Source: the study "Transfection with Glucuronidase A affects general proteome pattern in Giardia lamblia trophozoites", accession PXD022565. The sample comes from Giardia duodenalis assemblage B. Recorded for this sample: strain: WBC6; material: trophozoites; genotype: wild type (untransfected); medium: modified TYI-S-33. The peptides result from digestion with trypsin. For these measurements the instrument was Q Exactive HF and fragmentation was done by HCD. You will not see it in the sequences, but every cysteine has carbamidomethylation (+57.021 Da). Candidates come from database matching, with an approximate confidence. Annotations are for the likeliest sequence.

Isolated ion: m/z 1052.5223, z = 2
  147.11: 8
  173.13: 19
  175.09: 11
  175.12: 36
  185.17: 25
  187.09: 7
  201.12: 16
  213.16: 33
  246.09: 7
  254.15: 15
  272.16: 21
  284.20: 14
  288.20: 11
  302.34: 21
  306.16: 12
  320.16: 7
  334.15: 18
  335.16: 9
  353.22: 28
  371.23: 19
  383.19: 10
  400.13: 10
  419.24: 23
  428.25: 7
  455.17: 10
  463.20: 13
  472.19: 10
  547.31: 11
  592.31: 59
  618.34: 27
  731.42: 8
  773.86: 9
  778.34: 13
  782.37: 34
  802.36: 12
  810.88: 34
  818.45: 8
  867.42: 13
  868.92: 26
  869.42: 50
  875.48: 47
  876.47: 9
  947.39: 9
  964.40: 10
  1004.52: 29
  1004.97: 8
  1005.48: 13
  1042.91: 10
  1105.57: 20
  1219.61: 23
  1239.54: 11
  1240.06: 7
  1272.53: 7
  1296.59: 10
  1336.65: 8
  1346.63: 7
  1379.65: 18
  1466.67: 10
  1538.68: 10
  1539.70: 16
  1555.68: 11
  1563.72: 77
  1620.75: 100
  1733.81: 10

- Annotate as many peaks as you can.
  173.13 internal SL-CO
175.12 y1
185.17 a2
201.12 internal SL
213.16 b2
254.15 internal IAS-H2O
272.16 internal IAS
284.20 b3
288.20 y2
353.22 b4-H2O
371.23 b4
419.24 y3
547.31 y4
618.34 y5
731.42 y6
773.86 y14-NH3²⁺
782.37 y14²⁺
802.36 y15-NH3²⁺
810.88 y15²⁺
818.45 y7
867.42 y16²⁺
875.48 y8
1004.52 y9
1105.57 y10
1219.61 y11
1379.65 y12
1466.67 y13
1563.72 y14
1620.75 y15
1733.81 y16

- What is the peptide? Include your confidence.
  VIASLGPSCNTEGSIAQMIR, fairly high, 90%

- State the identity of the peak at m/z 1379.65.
  m/z 1379.65 corresponds to y12, i.e. the last 12 residues (CNTEGSIAQMIR), charge 1+.

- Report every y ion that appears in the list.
  y1, y2, y3, y4, y5, y6, y7, y8, y9, y10, y11, y12, y13, y14, y15 and y16.

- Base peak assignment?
  m/z 1620.75 is labelled y15, which refers to the last 15 residues (GPSCNTEGSIAQMIR), charge 1+.

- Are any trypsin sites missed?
  None were missed.